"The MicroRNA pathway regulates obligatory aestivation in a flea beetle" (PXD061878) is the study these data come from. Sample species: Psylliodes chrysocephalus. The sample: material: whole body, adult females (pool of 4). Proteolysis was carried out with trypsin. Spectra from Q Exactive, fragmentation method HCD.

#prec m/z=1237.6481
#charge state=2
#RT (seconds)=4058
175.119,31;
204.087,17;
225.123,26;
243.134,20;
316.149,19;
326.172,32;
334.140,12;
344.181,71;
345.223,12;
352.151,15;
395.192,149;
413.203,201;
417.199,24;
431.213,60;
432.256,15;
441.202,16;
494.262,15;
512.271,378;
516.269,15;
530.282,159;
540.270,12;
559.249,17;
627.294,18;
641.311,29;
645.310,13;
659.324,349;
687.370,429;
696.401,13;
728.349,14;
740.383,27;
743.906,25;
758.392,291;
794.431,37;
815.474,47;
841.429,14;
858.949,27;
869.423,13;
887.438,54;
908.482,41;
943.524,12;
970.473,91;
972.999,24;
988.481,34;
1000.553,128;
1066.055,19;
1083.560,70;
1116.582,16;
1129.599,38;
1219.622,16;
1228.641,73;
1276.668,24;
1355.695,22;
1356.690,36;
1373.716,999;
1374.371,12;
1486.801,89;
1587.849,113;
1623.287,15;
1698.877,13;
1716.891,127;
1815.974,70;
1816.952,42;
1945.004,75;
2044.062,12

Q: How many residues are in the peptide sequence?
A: The peptide has 23 residues.

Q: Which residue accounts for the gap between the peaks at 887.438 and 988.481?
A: With a residue mass of 101.048, threonine (T) matches the gap of 101.043.

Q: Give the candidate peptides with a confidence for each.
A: (ac)-SLTSVEVETIPFEGQKPGTSGLR
P(correct): 0.99

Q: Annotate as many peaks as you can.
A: 175.119 -> y1, 345.223 -> y3, 432.256 -> y4, 815.474 -> y8, 943.524 -> y9, 1000.553 -> y10, 1129.599 -> y11, 1276.668 -> y12, 1373.716 -> y13, 1486.801 -> y14, 743.906 -> y14++, 1587.849 -> y15, 794.431 -> y15++, 1716.891 -> y16, 858.949 -> y16++, 1815.974 -> y17, 908.482 -> y17++, 1945.004 -> y18, 972.999 -> y18++, 2044.062 -> y19, 1066.055 -> y20++, 1116.582 -> y21++, 243.134 -> b2, 344.181 -> b3, 431.213 -> b4, 530.282 -> b5, 659.324 -> b6, 758.392 -> b7, 887.438 -> b8, 988.481 -> b9, 1355.695 -> y13-H2O, 1356.690 -> y13-NH3, 1698.877 -> y16-H2O, 225.123 -> b2-H2O, 326.172 -> b3-H2O, 413.203 -> b4-H2O, 512.271 -> b5-H2O, 641.311 -> b6-H2O, 740.383 -> b7-H2O, 869.423 -> b8-H2O, 970.473 -> b9-H2O, 1083.560 -> b10-H2O, 1228.641 -> p-H2O++, 316.149 -> internal SVE, 334.140 -> internal FEG, 417.199 -> internal TSVE, 559.249 -> internal PFEGQ

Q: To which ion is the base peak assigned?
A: m/z 1373.716 is identified as y13, representing the last 13 residues (PFEGQKPGTSGLR), charge 1+.

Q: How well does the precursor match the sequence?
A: Against the calculated m/z of 1237.6423, the error is +4.7 ppm.

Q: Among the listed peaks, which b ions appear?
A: b2, b3, b4, b5, b6, b7, b8 and b9.